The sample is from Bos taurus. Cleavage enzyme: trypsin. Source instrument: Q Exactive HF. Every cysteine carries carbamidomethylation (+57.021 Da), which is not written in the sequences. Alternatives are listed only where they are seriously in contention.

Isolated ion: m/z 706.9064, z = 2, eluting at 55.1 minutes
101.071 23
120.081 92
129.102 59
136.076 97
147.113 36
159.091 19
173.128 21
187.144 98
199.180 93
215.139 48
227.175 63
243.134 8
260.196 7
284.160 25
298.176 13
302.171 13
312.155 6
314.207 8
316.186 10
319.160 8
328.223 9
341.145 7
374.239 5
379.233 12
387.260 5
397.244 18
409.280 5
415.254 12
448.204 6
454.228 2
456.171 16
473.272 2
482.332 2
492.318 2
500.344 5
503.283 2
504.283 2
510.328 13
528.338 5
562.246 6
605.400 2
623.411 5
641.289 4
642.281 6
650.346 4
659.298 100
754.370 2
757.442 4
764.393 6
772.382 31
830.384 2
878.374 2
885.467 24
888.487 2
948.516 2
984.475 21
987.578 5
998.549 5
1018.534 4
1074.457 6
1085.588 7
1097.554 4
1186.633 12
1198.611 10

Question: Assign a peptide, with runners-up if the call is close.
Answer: {"ILTSILLPNEN(deam)GK": "90%"}

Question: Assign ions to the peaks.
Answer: 129.10: y1-H2O | 147.11: y1 | 187.14: int(LT-CO) | 199.18: a2 | 215.14: int(LT) | 227.18: b2 | 284.16: int(LTS-H2O) | 302.17: int(LTS) | 314.21: int(SIL) | 319.16: y3 | 328.22: b3 | 341.15: int(PNE) | 387.26: a4 | 397.24: b4-H2O | 415.25: b4 | 448.20: y4 | 454.23: int(LPNE) | 456.17: int(PNEN(deam)) | 500.34: a5 | 510.33: b5-H2O | 528.34: b5 | 562.25: y5 | 623.41: b6-H2O | 641.29: y6-H2O | 659.30: y6 | 754.37: y7-H2O | 772.38: y7 | 885.47: y8 | 998.55: y9 | 1085.59: y10 | 1186.63: y11